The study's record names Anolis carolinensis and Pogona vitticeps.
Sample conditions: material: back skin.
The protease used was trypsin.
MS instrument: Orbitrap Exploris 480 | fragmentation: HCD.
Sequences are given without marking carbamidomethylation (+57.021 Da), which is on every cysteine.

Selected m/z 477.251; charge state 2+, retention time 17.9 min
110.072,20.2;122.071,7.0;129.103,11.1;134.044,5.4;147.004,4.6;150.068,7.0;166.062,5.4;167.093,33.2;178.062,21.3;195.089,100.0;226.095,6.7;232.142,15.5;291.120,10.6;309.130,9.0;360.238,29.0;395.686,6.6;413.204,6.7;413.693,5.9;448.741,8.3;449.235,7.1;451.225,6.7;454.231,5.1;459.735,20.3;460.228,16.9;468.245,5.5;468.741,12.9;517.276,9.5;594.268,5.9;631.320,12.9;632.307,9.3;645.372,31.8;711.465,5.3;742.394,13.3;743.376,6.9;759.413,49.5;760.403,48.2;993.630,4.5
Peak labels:
360.238 → y3 +GRK
645.372 → y6 +GLD
759.413 → y7 +N
448.741 → y8^2 +H
195.089 → b2 +GH
309.130 → b3 +N
594.268 → b6 +GLD
129.103 → y1-H2O
742.394 → y7-NH3
291.120 → b3-H2O
395.686 → b8-NH3^2
167.093 → a2
468.245 → precursor-H2O^2
468.741 → precursor-NH3^2
110.072 → immonium H
Assignment: GHNGLDGRK [secure]
Elemental formula: C38H64N16O13
Calculated mass: 952.4839 Da
Cleavages seen: 4 of 8
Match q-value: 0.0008
Stretches of unproven order: G4-D6, G7-K9